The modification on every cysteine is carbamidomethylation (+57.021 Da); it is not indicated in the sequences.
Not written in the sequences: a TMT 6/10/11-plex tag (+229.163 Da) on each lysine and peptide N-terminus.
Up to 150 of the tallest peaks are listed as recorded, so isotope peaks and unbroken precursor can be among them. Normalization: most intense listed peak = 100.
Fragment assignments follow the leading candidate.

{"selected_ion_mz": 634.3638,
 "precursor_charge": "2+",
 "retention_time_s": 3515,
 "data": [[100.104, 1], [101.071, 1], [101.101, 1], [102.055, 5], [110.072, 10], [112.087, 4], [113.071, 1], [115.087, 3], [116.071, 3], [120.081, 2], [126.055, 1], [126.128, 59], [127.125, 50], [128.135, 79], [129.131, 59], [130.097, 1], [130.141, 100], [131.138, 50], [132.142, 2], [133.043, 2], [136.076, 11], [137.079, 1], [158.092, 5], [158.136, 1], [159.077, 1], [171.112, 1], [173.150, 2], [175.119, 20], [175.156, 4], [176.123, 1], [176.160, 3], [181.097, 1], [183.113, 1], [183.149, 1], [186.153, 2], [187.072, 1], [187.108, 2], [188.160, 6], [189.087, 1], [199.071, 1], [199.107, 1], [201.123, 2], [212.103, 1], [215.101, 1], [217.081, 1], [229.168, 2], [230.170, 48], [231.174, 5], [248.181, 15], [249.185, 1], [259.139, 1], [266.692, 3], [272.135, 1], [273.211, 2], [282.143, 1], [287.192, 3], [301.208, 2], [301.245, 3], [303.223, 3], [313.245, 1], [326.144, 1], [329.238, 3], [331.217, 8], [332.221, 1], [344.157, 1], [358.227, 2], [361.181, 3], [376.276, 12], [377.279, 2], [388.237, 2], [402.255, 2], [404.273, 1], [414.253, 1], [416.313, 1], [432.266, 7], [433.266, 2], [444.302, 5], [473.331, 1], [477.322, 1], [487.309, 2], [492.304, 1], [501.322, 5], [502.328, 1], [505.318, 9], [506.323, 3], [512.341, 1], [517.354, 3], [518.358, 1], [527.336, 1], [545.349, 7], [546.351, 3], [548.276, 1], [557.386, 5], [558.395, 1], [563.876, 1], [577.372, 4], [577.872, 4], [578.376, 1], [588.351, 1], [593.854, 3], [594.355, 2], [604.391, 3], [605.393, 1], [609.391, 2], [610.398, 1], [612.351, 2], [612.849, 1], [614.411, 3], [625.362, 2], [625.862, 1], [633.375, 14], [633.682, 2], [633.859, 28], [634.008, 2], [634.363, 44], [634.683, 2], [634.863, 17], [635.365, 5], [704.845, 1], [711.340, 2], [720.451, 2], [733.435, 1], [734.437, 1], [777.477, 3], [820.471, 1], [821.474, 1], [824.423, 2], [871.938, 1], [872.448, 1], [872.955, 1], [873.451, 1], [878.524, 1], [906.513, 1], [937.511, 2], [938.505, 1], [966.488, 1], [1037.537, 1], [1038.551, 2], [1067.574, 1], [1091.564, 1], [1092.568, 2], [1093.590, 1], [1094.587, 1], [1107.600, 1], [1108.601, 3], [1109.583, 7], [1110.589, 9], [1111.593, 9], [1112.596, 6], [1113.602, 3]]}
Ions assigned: 175.119 y(1) +R, 548.276 y(5), 711.340 y(6) +Y, 824.423 y(7) +I, 937.511 y(8) +I, 331.217 b(1) +T, 444.302 b(2) +I, 557.386 b(3) +I, 720.451 b(4) +Y, 777.477 b(5) +G, 878.524 b(6) +T, 1093.590 b(8) +TN, 158.092 y(1)-NH3, 272.135 y(2)-NH3, 303.223 a(1), 416.313 a(2), 625.362 parent-H2O^2, 634.363 parent^2, 112.087 immonium R-NH3, 136.076 immonium Y, 230.170 whole tag, 126.128 tag reporter, 127.125 tag reporter, 128.135 tag reporter, 129.131 tag reporter, 130.141 tag reporter, 131.138 tag reporter, 132.142 tag reporter isotope, 137.079 immonium Y isotope, 176.123 y(1) isotope, 231.174 whole tag isotope, 332.221 b(1) isotope, 625.862 parent-H2O^2 isotope, 634.863 parent^2 isotope, 635.365 parent^2 2nd isotope, 1094.587 b(8) isotope
ID: TIIYGTTNR [99%]
Chemical formula: C53[13C]4H95N14[15N]O17
Protein match: Ig lamda chain variable region (A0A6B9SED3)
Protein positions: 49-57
Protein's organism: Bos taurus

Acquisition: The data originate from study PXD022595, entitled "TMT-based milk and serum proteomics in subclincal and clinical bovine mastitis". Taxon: Bos taurus. Sample details: material: serum. Digestion: trypsin. These spectra were measured on Q Exactive.